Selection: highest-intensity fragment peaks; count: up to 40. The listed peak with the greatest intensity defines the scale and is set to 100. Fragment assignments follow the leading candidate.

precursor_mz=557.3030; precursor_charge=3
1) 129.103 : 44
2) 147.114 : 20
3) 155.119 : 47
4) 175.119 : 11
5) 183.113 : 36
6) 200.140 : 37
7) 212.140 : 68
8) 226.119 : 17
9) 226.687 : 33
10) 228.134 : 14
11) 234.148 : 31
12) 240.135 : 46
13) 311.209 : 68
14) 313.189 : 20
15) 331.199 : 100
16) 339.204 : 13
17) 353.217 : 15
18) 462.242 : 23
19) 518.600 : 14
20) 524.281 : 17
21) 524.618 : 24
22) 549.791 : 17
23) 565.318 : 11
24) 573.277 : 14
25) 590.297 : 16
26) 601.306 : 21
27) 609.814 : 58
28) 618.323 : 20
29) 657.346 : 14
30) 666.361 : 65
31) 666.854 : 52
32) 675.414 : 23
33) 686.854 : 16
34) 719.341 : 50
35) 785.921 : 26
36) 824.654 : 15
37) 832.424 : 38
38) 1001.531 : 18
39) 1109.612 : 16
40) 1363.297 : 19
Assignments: a2 129.103; y1 147.114; int(T[-18.0106]V-CO) 155.119; int(T[-18.0106]V) 183.113; a3 212.140; y2 234.148; b3 240.135; a4 311.209; y3-H2O 313.189; y3 331.199; b4 339.204; int(GT[-18.0106]VI) 353.217; y4 462.242; y15+++ 524.281; y15+++ M+1 524.618; y5-NH3 573.277; y5 590.297; y11-NH3++ 601.306; y11++ 609.814; y12-H2O++ 657.346; y12++ 666.361; y6 719.341; y15++ 785.921; y7 832.424
Candidate peptides:
1) VGT[-18.0106]VIGSNKLEQMPSK (80%)
2) anything else (20%)
Observed mass: 1668.887 Da

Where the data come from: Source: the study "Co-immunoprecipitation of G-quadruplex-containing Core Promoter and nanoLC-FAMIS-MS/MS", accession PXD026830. The analysed material came from Homo sapiens. Conditions of this sample: strain: HEK293T; material: nuclear extract; extract: pull-down with biotinylated G4-containing core promoter DNA; treatment: vehicle (DMSO). Proteolysis: trypsin. Instrument: Orbitrap Exploris 480, HCD.